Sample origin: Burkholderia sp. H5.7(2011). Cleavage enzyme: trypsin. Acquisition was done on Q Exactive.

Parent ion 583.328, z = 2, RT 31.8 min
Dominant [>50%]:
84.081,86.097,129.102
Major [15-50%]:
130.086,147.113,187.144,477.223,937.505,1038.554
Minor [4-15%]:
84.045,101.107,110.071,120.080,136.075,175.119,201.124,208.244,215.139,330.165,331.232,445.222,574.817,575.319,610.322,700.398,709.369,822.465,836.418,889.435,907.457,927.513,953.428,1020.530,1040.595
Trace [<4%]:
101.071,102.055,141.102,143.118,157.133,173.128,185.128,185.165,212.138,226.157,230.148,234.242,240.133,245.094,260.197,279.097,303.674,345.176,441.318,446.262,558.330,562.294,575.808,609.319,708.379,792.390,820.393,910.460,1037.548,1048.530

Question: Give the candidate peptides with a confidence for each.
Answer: KTDLVYDAIK
Posterior probability: 99%

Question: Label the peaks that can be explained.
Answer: imm K-NH3 at 84.081, imm L/I at 86.097, a1 at 101.107, y1-H2O at 129.102, y1-NH3 at 130.086, imm Y at 136.075, y1 at 147.113, b2-H2O at 212.138, b2 at 230.148, y2 at 260.197, internal-TDL at 330.165, y3 at 331.232, b3 at 345.176, b8-NH3++ at 445.222, y4 at 446.262, parent-NH3++ at 574.817, parent-NH3++ iso1 at 575.319, y5 at 609.319, y6 at 708.379, b8-NH3 at 889.435, y9-NH3 at 1020.530, y9 at 1037.548

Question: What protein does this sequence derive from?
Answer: CBS domain-containing protein (CO711_26345, A0A081VF61, Burkholderia cepacia), residues 24 to 33 (other genes whose proteins hold it: 6).

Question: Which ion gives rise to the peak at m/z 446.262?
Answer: m/z 446.262 is y4: the last 4 residues (DAIK), charge 1+.

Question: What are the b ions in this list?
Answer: b2 and b3.